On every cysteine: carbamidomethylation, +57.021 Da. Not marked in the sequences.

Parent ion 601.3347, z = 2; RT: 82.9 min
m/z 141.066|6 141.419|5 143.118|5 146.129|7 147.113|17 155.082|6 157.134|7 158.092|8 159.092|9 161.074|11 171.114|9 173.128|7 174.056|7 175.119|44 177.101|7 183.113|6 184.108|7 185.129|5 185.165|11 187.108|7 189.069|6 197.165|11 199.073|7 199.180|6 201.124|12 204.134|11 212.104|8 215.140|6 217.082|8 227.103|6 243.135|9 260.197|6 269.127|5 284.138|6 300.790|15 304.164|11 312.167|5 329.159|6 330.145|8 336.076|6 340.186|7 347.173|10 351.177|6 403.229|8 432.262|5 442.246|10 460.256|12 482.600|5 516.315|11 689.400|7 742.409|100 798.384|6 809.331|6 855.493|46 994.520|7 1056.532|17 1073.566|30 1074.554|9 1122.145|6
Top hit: KW[+31.9898]LPELVER (good)
PTMs: dioxidation on W2 | Theoretical neutral mass: 1200.6503 Da | Precursor error: +3.8 ppm | Matched intensity: 55% | Backbone bonds with an ion: 7 of 8 | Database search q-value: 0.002 | Protein: Methylmalonate-semialdehyde/malonate-semialdehyde dehydrogenase [acylating], mitochondrial (Aldh6a1, Q02253) | Position in protein: 331-339 | Protein's organism: Rattus norvegicus | Observed mass: 1200.655 Da
Assignments:
742.409 y6
855.493 y7
175.119 y1
1073.566 y8
1056.532 y8-17
460.256 b3
516.315 y4
304.164 y2
442.246 b3-18
347.173 b2
243.135 EL internal
159.092 imm W
330.145 b2-17
403.229 y3
158.092 y1-17
340.186 LPE internal
329.159 b2-18
227.103 PE internal
215.140 EL-28 internal
432.262 a3

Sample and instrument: Sampled organism(s): Rattus norvegicus. Recorded for this sample: strain: Sprague-Dawley; material: liver; treatment: none (standard diet alone); dose: 0 mg/kg body weight; medium: standard diet; time: 12 weeks. Protease for the digest: trypsin. Fragmentation by HCD; spectra measured on Q Exactive.